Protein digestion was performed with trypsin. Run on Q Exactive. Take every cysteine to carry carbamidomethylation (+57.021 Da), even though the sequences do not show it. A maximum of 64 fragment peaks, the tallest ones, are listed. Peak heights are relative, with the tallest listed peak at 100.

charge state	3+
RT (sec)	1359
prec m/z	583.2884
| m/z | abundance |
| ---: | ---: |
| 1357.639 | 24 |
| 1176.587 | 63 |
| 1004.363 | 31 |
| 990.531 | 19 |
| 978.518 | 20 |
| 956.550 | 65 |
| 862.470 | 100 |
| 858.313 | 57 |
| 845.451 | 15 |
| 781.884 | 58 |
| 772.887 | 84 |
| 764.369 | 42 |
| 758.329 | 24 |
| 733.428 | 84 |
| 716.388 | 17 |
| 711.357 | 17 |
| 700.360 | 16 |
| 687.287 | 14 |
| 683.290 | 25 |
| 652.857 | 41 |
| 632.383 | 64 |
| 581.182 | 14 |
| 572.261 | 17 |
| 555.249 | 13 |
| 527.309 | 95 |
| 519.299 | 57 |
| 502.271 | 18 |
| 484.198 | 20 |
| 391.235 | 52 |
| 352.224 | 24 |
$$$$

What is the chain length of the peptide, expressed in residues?
The peptide is 15 residues long.

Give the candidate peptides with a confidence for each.
GQEEKDAQETLQMLK
Assignment confidence: secure

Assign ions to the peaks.
391.235 (y3); 502.271 (y4-NH3); 519.299 (y4); 555.249 (b5-NH3); 572.261 (b5); 632.383 (y5); 652.857 (y11++); 687.287 (b6); 716.388 (y6-NH3); 733.428 (y6); 758.329 (b7); 772.887 (y13-H2O++); 781.884 (y13++); 845.451 (y7-NH3); 862.470 (y7); 990.531 (y8); 1176.587 (y10); 1357.639 (b12)

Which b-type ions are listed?
b5, b6, b7 and b12.

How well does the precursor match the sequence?
m/z (calc) = 583.2892; error = -1.4 ppm.

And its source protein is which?
NADPH-dependent aldehyde reductase 1, chloroplastic (ChlADR1, Q9FZ42), residues 71 to 85; number of other genes with the same peptide: 2.

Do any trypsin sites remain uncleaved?
1 left uncut: after K5.